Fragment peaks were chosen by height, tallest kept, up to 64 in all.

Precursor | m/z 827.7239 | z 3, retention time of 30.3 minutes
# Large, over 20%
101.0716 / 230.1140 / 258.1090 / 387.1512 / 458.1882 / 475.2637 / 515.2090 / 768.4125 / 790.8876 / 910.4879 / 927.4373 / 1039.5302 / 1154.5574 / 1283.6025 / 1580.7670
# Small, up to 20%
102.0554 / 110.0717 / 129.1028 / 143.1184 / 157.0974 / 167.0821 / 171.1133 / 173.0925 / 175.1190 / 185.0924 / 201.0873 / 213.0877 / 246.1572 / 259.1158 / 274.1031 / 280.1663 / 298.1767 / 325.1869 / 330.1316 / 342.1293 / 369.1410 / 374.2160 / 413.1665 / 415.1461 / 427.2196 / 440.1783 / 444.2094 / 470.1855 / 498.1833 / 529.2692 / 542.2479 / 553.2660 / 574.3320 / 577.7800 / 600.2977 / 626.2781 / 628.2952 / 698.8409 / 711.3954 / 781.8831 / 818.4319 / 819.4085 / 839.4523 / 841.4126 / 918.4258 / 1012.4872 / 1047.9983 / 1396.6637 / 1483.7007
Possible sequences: {"[+57.0215]-AEEAGIGDTPSLEDEAAGHVTQAR": "65%"}
Precursor neutral mass: 2480.150 Da
Explained peaks: 175.1190 is y1; 246.1572 is y2; 374.2160 is y3; 475.2637 is y4; 574.3320 is y5; 711.3954 is y6; 768.4125 is y7; 839.4523 is y8; 910.4879 is y9; 1039.5302 is y10; 1154.5574 is y11; 577.7800 is y11^2; 1283.6025 is y12; 698.8409 is y13^2; 1483.7007 is y14; 1580.7670 is y15; 790.8876 is y15^2; 841.4126 is y16^2; 927.4373 is y18^2; 1012.4872 is y20^2; 1047.9983 is y21^2; 258.1090 is b2; 387.1512 is b3; 458.1882 is b4; 515.2090 is b5; 628.2952 is b6; 781.8831 is y15-H2O^2; 918.4258 is y18-H2O^2; 369.1410 is b3-H2O; 440.1783 is b4-H2O; 101.0716 is a1; 230.1140 is a2; 600.2977 is a6; 143.1184 is int GI-CO; 157.0974 is int PS-CO; 167.0821 is int PS-H2O; 171.1133 is int GI; 173.0925 is int EA-CO; 185.0924 is int PS; 201.0873 is int EA; 274.1031 is int GDT; 280.1663 is int PSL-H2O; 298.1767 is int PSL; 330.1316 is int EEA; 427.2196 is int PSLE; 542.2479 is int PSLED; 102.0554 is Imm-E; 110.0717 is Imm-H

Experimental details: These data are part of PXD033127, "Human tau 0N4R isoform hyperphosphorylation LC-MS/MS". Biological source: Homo sapiens. The sample: material: recombinant tau 0N4R protein; genotype: wild type tau; treatment: PKA then GSK-3beta phosphorylation. Protease for the digest: trypsin. The measurements were made on Q Exactive.